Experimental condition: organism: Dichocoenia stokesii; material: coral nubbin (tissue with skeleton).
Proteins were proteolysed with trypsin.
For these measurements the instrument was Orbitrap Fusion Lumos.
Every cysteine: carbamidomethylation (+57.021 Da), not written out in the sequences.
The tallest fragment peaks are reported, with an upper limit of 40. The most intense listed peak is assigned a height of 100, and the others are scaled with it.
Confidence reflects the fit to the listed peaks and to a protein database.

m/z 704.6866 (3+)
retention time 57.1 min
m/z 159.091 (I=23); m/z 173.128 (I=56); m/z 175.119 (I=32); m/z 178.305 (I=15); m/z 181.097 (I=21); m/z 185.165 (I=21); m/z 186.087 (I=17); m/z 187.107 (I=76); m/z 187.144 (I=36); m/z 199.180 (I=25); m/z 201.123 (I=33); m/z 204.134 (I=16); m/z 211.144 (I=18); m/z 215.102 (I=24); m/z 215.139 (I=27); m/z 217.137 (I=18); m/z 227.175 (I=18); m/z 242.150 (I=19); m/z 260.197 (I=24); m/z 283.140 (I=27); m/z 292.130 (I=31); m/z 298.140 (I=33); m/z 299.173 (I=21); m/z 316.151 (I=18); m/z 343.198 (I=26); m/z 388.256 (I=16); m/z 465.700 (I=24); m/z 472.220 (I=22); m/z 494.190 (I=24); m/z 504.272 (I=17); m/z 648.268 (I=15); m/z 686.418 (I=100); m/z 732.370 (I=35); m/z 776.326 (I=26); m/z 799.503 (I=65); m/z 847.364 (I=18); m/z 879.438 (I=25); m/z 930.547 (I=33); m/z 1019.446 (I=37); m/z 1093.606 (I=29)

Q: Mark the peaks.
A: 260.197 y2, 388.256 y3, 686.418 y6, 799.503 y7, 930.547 y8, 1093.606 y9, 292.130 b2, 494.190 b4, 648.268 b6, 776.326 b7, 847.364 b8, 1019.446 b10, 283.140 int. PGQ, 299.173 int. IGQ

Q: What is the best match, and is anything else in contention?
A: YQSDPGQATAYMIGQLQIK
Probability: 0.99

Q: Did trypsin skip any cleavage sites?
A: None.

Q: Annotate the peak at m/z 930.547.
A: m/z 930.547 corresponds to y8, i.e. the last 8 residues (MIGQLQIK), charge 1+.

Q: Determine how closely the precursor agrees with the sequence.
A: The theoretical value, m/z 704.6859, yields a relative error of +1.1 ppm.